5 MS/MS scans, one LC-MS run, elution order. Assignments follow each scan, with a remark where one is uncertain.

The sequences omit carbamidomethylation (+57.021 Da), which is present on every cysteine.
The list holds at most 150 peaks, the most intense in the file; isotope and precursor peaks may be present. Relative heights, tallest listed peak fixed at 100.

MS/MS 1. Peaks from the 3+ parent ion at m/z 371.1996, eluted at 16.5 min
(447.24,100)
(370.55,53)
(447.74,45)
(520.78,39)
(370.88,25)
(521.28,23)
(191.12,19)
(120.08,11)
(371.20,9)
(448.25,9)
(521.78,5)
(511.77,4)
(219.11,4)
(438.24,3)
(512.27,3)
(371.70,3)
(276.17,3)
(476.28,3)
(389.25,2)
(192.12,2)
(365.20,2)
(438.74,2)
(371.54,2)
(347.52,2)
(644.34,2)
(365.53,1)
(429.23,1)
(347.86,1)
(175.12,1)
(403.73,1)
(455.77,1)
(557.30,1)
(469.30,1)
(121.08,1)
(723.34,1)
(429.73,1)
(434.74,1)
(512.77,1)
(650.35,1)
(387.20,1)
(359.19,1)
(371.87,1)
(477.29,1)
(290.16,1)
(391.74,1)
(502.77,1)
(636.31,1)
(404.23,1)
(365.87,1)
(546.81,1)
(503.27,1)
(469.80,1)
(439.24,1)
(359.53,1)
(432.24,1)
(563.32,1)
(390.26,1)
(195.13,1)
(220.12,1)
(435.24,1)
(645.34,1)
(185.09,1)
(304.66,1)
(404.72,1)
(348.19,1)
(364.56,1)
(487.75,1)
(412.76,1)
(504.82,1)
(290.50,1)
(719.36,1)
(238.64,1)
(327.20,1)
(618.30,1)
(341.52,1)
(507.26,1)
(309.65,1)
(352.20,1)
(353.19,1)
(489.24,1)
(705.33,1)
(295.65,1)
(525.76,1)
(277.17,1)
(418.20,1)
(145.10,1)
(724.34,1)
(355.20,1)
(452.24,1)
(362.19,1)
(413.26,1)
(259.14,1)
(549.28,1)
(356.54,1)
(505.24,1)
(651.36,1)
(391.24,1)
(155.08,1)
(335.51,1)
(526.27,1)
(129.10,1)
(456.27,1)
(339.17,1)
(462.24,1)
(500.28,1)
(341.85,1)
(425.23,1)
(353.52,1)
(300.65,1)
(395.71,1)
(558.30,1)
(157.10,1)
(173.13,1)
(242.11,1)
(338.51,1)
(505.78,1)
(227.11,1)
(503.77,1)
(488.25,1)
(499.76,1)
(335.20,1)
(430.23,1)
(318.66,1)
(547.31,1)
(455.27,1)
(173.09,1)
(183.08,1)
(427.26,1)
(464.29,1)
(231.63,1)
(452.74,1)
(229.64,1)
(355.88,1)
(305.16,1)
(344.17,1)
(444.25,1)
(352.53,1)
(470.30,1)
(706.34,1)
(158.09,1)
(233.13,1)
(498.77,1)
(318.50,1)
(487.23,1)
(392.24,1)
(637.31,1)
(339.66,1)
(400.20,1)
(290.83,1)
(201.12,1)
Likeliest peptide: AFSRSSSLTR
Estimated probability: 99%
Other candidates: n/a
Monoisotopic mass: 1110.5782 Da; Neutral mass: 1110.577 Da
Peak identities: 120.08 = F immonium, 121.08 = F immonium 13C, 158.09 = y1-NH3, 173.13 = int. SL-CO, 175.12 = y1, 191.12 = a2, 192.12 = a2 13C, 195.13 = y3²⁺, 201.12 = int. SL, 219.11 = b2, 220.12 = b2 13C, 229.64 = y4-H2O²⁺, 231.63 = b4²⁺, 238.64 = y4²⁺, 259.14 = y2-NH3, 276.17 = y2, 277.17 = y2 13C, 309.65 = b6-H2O²⁺, 318.66 = b6²⁺, 347.52 = y9³⁺, 347.86 = y9³⁺ 13C, 348.19 = y9³⁺ 13C2, 365.20 = precursor-H2O³⁺, 365.53 = precursor-H2O³⁺ 13C, 365.87 = precursor-H2O³⁺ 13C2, 371.20 = precursor³⁺, 389.25 = y3, 390.26 = y3 13C, 403.73 = y7²⁺, 404.23 = y7²⁺ 13C, 418.20 = int. SRSS, 438.24 = y8-H2O²⁺, 438.74 = y8-H2O²⁺ 13C, 439.24 = y8-H2O²⁺ 13C2, 447.24 = y8²⁺, 447.74 = y8²⁺ 13C, 448.25 = y8²⁺ 13C2, 462.24 = b4, 476.28 = y4, 477.29 = y4 13C, 511.77 = y9-H2O²⁺, 512.27 = y9-H2O²⁺ 13C, 512.77 = y9-H2O²⁺ 13C2, 520.78 = y9²⁺, 521.28 = a5, 549.28 = b5, 563.32 = y5, 618.30 = b6-H2O, 636.31 = b6, 637.31 = b6 13C, 650.35 = y6, 651.36 = y6 13C, 705.33 = b7-H2O, 706.34 = b7-H2O 13C, 723.34 = b7, 724.34 = b7 13C

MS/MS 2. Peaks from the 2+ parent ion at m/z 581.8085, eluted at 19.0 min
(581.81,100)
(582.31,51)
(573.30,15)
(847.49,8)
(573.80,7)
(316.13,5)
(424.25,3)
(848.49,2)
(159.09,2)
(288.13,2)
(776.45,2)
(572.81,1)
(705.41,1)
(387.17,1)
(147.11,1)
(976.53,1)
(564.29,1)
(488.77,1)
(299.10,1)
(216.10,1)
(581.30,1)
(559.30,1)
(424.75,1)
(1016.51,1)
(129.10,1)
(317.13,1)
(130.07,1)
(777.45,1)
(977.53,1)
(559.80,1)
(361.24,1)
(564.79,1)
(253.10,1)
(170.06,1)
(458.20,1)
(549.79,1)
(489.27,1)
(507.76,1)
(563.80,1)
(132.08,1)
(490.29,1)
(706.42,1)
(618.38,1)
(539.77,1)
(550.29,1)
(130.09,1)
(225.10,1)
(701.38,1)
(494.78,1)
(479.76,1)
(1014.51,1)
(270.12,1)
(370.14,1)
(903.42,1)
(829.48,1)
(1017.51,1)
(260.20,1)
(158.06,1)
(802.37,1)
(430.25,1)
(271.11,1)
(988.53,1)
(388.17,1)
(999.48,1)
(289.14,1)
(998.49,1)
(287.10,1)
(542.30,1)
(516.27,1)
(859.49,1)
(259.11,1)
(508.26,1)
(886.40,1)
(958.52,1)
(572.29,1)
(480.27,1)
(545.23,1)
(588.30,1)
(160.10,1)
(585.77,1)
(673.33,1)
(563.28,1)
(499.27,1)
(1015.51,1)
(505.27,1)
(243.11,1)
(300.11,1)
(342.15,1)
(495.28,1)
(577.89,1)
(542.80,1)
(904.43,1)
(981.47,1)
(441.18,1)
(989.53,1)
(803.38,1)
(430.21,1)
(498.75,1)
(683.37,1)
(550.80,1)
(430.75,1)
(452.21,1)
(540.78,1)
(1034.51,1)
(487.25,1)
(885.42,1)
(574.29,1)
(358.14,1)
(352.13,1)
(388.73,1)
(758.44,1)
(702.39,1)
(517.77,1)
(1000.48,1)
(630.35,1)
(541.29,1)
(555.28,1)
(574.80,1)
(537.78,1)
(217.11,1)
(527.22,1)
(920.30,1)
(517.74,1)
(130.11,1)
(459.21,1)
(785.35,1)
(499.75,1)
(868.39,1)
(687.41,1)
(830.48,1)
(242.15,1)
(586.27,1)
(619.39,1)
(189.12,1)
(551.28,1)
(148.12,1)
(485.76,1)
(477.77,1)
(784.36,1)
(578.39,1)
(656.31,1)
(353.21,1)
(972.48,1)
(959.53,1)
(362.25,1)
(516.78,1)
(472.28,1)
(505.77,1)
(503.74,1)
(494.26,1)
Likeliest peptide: WEAASKETIK
Estimated probability: 99%
Other candidates: n/a
Monoisotopic mass: 1161.6030 Da; Neutral mass: 1161.602 Da
Peak identities: 129.10 = y1-H2O, 130.09 = y1-NH3, 130.11 = y1-H2O 13C, 147.11 = y1, 148.12 = y1 13C, 159.09 = W immonium, 160.10 = W immonium 13C, 260.20 = y2, 288.13 = a2, 289.14 = a2 13C, 316.13 = b2, 317.13 = b2 13C, 353.21 = y6²⁺, 361.24 = y3, 362.25 = y3 13C, 387.17 = b3, 388.17 = b3 13C, 388.73 = y7²⁺, 424.25 = y8²⁺, 424.75 = y8²⁺ 13C, 430.21 = a4, 452.21 = b8²⁺, 458.20 = b4, 459.21 = b4 13C, 472.28 = y4-H2O, 479.76 = y9-H2O²⁺, 480.27 = y9-H2O²⁺ 13C, 488.77 = y9²⁺, 489.27 = y9²⁺ 13C, 490.29 = y4, 527.22 = b5-H2O, 545.23 = b5, 572.81 = precursor-H2O²⁺, 573.30 = precursor-NH3²⁺, 573.80 = precursor-NH3²⁺ 13C, 581.81 = precursor²⁺, 582.31 = precursor²⁺ 13C, 618.38 = y5, 619.39 = y5 13C, 656.31 = b6-NH3, 673.33 = b6, 687.41 = y6-H2O, 705.41 = y6, 706.42 = y6 13C, 758.44 = y7-H2O, 776.45 = y7, 777.45 = y7 13C, 784.36 = b7-H2O, 785.35 = b7-NH3, 802.37 = b7, 803.38 = b7 13C, 829.48 = y8-H2O, 830.48 = y8-H2O 13C, 847.49 = y8, 848.49 = y8 13C, 885.42 = b8-H2O, 886.40 = b8-NH3, 903.42 = b8, 904.43 = b8 13C, 958.52 = y9-H2O, 959.53 = y9-H2O 13C, 976.53 = y9, 977.53 = y9 13C, 998.49 = b9-H2O, 999.48 = b9-NH3, 1000.48 = b9-NH3 13C, 1016.51 = b9, 1017.51 = b9 13C

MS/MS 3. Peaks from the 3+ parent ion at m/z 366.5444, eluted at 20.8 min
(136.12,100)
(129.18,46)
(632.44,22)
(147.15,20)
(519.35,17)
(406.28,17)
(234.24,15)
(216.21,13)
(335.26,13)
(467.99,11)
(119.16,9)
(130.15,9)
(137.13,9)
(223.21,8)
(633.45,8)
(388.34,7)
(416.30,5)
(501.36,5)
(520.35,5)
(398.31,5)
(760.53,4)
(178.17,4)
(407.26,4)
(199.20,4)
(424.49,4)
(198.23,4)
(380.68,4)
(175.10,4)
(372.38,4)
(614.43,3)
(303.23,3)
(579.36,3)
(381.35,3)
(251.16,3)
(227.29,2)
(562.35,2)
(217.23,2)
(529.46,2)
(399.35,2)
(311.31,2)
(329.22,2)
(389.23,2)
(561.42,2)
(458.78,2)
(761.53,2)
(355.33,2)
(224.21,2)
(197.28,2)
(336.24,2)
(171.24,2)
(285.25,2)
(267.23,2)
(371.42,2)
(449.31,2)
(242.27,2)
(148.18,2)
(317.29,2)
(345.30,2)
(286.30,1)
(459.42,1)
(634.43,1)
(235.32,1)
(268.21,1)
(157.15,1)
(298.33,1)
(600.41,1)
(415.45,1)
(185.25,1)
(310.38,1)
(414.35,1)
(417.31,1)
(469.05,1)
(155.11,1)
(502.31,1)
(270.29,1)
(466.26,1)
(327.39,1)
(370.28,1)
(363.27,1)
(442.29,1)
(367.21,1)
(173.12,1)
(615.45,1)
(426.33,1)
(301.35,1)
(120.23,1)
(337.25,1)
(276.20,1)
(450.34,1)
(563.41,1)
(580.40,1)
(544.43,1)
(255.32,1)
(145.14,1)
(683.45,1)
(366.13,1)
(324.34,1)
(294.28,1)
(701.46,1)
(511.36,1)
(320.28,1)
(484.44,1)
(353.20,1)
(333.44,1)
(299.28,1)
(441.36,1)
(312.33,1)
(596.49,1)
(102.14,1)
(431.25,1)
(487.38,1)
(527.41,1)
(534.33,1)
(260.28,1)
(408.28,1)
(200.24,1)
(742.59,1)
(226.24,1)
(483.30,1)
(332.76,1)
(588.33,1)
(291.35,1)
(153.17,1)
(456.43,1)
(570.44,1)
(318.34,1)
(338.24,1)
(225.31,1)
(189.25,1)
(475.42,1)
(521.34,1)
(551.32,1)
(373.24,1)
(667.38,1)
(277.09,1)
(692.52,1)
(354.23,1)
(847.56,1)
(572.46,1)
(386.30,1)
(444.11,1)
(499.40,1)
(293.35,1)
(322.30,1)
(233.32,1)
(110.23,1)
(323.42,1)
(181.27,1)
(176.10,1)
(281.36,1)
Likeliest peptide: YSSKLLATSK
Estimated probability: 60%
Other candidates: something else - 40%
Neutral mass: 1096.611 Da
Peak identities: 251.16 = y5-H2O²⁺, 458.78 = y9-H2O²⁺

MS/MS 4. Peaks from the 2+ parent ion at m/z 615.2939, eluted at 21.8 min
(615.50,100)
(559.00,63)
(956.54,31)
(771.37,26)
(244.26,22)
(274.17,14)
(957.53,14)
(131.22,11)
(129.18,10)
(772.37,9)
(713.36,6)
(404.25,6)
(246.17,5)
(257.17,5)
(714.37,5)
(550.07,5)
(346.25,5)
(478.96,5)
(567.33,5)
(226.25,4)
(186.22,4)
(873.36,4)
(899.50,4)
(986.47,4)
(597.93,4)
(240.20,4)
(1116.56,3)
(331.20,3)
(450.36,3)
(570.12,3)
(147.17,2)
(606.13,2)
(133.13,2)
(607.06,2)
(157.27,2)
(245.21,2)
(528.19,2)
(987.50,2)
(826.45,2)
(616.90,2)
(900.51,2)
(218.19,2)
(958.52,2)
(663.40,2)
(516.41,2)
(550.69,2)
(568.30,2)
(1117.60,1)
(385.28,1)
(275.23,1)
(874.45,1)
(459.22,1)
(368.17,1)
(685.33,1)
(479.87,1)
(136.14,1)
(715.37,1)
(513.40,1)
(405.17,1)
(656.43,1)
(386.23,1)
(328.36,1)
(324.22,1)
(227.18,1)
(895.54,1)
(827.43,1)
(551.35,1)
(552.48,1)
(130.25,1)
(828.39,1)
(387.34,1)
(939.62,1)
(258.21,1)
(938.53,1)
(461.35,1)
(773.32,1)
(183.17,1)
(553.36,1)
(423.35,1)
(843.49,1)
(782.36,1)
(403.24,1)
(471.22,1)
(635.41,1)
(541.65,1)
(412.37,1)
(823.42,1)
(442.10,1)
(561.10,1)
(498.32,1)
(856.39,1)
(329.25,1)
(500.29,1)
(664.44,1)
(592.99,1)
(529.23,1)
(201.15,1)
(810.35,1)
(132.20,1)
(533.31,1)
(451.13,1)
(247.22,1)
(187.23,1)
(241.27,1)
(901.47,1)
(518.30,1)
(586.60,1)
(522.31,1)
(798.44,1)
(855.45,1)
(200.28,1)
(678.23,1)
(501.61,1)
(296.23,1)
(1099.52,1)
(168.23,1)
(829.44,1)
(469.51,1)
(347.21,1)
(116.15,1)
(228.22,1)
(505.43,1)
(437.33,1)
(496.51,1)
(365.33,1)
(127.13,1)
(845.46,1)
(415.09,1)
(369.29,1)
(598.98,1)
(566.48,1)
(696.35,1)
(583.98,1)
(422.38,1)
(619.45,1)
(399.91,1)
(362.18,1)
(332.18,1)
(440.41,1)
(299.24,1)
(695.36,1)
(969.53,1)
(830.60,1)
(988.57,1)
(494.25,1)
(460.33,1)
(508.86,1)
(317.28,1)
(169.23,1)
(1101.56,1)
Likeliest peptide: ICGKGFYCPK
Estimated probability: 60%
Other candidates: something else - 40%
Neutral mass: 1228.573 Da
Peak identities: no ion series assigned

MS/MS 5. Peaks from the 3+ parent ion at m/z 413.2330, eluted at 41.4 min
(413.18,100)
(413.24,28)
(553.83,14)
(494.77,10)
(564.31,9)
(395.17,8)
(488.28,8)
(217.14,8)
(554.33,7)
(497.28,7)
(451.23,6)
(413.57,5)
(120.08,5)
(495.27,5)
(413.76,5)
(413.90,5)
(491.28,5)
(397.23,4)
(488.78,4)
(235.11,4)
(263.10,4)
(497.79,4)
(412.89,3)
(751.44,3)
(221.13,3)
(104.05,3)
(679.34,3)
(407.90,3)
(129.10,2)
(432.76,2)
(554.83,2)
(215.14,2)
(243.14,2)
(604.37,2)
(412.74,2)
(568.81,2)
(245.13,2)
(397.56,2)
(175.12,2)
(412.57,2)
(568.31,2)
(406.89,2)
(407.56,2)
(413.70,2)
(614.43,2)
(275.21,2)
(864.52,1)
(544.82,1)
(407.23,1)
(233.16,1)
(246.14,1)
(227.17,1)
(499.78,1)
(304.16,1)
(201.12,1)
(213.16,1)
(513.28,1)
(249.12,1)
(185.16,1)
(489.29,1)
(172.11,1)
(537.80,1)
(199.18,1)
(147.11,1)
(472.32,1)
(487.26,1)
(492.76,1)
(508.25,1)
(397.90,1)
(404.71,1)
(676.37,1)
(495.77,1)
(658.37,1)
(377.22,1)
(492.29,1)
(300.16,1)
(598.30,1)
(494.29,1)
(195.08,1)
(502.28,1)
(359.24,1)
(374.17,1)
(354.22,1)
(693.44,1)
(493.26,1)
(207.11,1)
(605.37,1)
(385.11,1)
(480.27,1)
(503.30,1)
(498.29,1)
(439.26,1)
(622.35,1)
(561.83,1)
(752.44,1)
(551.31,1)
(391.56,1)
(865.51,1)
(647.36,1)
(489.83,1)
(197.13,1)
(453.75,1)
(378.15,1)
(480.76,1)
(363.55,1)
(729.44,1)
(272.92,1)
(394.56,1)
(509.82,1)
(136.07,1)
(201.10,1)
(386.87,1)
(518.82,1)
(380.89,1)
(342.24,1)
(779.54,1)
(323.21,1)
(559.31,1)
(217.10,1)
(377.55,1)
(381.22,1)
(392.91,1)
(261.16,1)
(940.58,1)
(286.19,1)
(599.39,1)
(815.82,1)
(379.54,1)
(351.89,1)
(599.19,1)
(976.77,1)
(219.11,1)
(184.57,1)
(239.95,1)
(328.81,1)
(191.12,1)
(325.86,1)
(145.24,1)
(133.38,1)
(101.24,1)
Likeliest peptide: MLEIFLSEKK
Estimated probability: 99%
Other candidates: n/a
Monoisotopic mass: 1236.6788 Da; Neutral mass: 1236.677 Da
Peak identities: 104.05 = M immonium, 120.08 = F immonium, 129.10 = y1-H2O, 147.11 = y1, 217.14 = a2, 245.13 = b2, 246.14 = y4²⁺, 275.21 = y2, 374.17 = b3, 407.23 = precursor-H2O³⁺, 407.56 = precursor-NH3³⁺, 432.76 = y7²⁺, 487.26 = b4, 488.28 = y8-H2O²⁺, 488.78 = y8-H2O²⁺ 13C, 491.28 = y4, 492.29 = y4 13C, 497.28 = y8²⁺, 497.79 = y8²⁺ 13C, 498.29 = y8²⁺ 13C2, 544.82 = y9-H2O²⁺, 553.83 = y9²⁺, 554.33 = y9²⁺ 13C, 554.83 = y9²⁺ 13C2, 604.37 = y5, 605.37 = y5 13C, 751.44 = y6, 752.44 = y6 13C, 864.52 = y7

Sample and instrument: Conditions of this sample: run type: standard. Fragmentation used: HCD. Source: synthetic peptides.